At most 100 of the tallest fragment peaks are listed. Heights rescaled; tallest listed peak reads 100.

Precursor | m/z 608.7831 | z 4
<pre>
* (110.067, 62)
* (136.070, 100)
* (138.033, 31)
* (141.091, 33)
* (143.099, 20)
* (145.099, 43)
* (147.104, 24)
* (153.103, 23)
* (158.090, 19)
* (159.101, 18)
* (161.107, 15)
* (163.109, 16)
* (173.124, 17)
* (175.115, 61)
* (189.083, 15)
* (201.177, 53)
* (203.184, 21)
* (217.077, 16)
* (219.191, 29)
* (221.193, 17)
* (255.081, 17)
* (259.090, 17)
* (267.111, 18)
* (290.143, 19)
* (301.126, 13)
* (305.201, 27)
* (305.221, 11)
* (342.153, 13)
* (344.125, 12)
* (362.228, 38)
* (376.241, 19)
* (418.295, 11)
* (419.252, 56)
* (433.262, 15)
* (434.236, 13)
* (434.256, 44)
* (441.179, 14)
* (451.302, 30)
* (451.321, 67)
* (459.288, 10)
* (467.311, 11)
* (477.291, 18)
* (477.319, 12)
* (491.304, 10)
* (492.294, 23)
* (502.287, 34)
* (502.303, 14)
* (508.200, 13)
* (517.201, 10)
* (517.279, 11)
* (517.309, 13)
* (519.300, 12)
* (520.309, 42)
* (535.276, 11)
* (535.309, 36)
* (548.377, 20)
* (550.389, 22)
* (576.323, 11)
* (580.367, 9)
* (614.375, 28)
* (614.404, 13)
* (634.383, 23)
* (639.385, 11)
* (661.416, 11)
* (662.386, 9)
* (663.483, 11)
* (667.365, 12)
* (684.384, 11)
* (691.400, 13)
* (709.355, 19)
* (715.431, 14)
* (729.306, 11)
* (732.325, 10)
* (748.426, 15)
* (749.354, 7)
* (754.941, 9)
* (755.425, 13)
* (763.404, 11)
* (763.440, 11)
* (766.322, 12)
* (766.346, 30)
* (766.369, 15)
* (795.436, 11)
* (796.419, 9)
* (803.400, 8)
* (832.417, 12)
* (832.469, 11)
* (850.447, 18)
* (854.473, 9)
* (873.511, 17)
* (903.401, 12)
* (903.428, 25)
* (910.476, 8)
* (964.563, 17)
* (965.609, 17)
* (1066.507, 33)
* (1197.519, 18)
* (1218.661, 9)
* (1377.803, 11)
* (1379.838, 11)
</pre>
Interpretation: (itraq8)-GGTFQNYYMYHGGTNFDR
Confidence in the match: 90%
Formula: C102[13C]7H150N29[15N]O32S; Bond coverage: 10 of 17; Neutral mass: 2431.103 Da; Residues the ladder does not order: N6-Y8, M9-Y10, G12-F16
Peak annotations: [(175.115, "y1"), (419.252, "b2"), (520.309, "b3"), (362.228, "b1"), (502.287, "b3-H2O"), (766.346, "y7"), (290.143, "y2"), (158.090, "y1-NH3"), (1197.519, "y10"), (667.365, "b4"), (903.401, "y8"), (795.436, "b5")]

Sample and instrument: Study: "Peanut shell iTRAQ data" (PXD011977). Species sampled: Arachis hypogaea. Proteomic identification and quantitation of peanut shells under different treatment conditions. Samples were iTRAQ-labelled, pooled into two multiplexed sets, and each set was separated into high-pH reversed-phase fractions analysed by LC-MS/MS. Sample details: run type: fraction series; material: shell; extract: high-pH reversed-phase peptide fraction; itraq channels: mixed treatment conditions. Protease: trypsin. Data were collected on TripleTOF 5600.